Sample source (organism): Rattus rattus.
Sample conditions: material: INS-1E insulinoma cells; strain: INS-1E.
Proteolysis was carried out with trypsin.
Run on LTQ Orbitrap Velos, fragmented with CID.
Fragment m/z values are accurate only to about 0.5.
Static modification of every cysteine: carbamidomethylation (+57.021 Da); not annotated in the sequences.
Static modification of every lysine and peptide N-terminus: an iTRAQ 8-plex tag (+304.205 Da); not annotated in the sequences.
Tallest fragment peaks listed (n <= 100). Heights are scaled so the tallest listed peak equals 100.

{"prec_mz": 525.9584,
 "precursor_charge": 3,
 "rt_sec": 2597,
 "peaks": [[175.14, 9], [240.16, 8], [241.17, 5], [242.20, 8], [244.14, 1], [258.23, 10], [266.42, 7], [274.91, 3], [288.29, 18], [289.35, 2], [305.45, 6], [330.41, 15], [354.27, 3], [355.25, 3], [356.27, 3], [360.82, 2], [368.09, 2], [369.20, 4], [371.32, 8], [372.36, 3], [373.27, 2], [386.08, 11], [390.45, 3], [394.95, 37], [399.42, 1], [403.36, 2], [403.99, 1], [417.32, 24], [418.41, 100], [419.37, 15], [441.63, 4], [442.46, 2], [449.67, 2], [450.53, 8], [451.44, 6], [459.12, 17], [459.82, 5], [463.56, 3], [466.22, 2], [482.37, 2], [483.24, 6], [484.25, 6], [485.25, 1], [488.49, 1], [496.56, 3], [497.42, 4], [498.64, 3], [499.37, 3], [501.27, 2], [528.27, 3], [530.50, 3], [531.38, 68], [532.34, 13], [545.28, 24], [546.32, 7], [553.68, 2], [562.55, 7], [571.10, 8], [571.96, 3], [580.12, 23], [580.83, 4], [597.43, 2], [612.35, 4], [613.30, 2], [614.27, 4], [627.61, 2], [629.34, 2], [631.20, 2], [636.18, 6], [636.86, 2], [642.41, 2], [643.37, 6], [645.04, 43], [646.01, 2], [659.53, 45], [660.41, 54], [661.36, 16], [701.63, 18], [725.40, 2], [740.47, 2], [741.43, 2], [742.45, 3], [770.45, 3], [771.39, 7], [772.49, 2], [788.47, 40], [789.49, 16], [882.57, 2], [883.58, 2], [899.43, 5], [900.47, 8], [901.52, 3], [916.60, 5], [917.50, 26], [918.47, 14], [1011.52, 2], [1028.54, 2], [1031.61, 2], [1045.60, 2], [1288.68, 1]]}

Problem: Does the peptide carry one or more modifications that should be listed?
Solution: No, none to report.

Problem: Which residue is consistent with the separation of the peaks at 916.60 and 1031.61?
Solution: The gap equals 115.01 and corresponds to aspartate (D), which has a residue mass of 115.03.

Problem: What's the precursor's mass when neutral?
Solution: From (m/z − 1.00728) × 3 we get 1574.853 Da.

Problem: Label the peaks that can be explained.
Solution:
175.14 → y1 +R
288.29 → y2 +L
417.32 → y3 +E
545.28 → y4 +Q
660.41 → y5 +D
788.47 → y6 +Q
394.95 → y6++
917.50 → y7 +E
1045.60 → y8 +Q
580.12 → y9++ +L
418.41 → b1 +L
531.38 → b2 +L
659.53 → b3 +Q
916.60 → b5 +EQ
1031.61 → b6 +D
645.04 → b8++ +QE
701.63 → b9++ +L
643.37 → y5-NH3
900.47 → y7-NH3
1028.54 → y8-NH3
390.45 → a1
330.41 → b3++ or y5++
459.12 → b5++ or y7++
419.37 → b1 13C
532.34 → b2 13C
546.32 → y4 13C
661.36 → y5 13C
789.49 → y6 13C
901.52 → y7-NH3 13C
918.47 → y7 13C

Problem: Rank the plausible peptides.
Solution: LLQEQDQELR
Confidence in the match: confident, 99%
Runners-up: none found

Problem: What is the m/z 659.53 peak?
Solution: At m/z 659.53: b3, corresponding to the first 3 residues (LLQ), charge 1+.

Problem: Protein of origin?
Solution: Protein regulator of cytokinesis 1 (Prc1, A0A8I6APJ5, Rattus norvegicus), residues 123 to 132.

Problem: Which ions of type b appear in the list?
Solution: b1, b2, b3, b5, b6, b8 and b9.

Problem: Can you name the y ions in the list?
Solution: y1, y2, y3, y4, y5, y6, y7, y8 and y9.